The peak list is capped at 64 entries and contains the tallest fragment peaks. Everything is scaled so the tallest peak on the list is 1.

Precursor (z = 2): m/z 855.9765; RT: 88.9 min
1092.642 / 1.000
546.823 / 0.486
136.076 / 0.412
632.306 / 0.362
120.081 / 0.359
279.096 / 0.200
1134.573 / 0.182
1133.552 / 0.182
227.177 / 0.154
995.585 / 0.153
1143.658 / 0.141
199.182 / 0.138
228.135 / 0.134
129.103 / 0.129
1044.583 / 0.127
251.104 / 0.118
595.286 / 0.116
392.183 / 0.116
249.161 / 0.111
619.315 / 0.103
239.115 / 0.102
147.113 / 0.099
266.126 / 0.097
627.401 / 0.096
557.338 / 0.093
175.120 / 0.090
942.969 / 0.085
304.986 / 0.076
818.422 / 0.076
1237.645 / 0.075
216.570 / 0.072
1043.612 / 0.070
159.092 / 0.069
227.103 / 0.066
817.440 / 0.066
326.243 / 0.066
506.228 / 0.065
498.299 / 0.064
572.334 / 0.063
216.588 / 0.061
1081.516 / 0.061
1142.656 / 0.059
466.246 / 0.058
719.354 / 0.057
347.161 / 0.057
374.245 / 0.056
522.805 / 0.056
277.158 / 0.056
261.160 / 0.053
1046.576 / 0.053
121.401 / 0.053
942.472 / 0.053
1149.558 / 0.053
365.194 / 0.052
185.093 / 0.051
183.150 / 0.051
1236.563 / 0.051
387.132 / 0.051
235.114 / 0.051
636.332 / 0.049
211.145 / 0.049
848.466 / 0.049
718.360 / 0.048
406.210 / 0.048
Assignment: DYLNLPPEIVPATLR (confidence 99%)
Modifications: none
Calculated mass: 1709.9352 Da
Explained intensity: 39%
Bond coverage: 8 of 14
Measured neutral mass: 1709.938 Da
Order taken from the database: D1-Y2, P7-E8, I9-V10, P11-L14
Marked peaks:
| m/z | ion |
|---|---|
| 136.08 | Y immonium |
| 175.12 | y1 |
| 251.10 | a2 |
| 279.10 | b2 |
| 392.18 | b3 |
| 498.30 | y9²⁺ |
| 506.23 | b4 |
| 546.82 | y10²⁺ |
| 557.34 | y5 |
| 619.32 | b5 |
| 942.47 | b8 |
| 995.59 | y9 |
| 1092.64 | y10 |

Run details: The protease used was trypsin. Recorded with HCD fragmentation (instrument: Q Exactive HF-X).